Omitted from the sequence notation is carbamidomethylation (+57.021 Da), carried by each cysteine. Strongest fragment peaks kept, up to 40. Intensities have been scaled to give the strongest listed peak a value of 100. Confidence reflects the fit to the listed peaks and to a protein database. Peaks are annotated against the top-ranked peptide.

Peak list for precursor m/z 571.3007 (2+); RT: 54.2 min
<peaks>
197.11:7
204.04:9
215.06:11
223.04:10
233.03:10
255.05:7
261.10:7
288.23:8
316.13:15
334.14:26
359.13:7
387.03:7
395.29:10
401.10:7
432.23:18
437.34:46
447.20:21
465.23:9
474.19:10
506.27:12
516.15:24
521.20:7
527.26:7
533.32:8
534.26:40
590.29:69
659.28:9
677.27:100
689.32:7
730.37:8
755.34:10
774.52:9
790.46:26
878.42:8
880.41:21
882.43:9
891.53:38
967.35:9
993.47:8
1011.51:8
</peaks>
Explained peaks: 223.04 [a2] | 233.03 [b2-H2O] | 334.14 [b3-H2O] | 432.23 [y4] | 437.34 [y9-H2O²⁺ or a4] | 447.20 [b4-H2O] | 465.23 [b4] | 533.32 [y5] | 534.26 [b5-H2O] | 590.29 [y6] | 659.28 [y7-H2O] | 677.27 [y7] | 790.46 [y8] | 878.42 [b9-H2O] | 891.53 [y9] | 967.35 [b10]
Leading candidate: YSTLSGTSVAR
Match confidence: 0.99
Formula: C48H80N14O18
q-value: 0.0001
Precursor neutral mass: 1140.587 Da

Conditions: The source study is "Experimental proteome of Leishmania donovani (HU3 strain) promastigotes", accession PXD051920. Taxon: Leishmania donovani. Deep proteome profiling of Leishmania donovani HU3 promastigotes used for proteogenomic re-annotation of the genome, including new protein-coding genes, N-terminal extensions and post-translational modifications. A single cultured sample was digested by different procedures (S-Trap or in-gel, trypsin or chymotrypsin) and analysed by LC-MS/MS; there are no experimental groups. Conditions of this sample: strain: HU3; material: promastigote cells; time: mid-logarithmic growth phase; medium: RPMI with 10% fetal bovine serum and hemin. Digestion: trypsin. MS used: LTQ Orbitrap Velos. Fragment masses are of low resolution, good to about 0.5 m/z.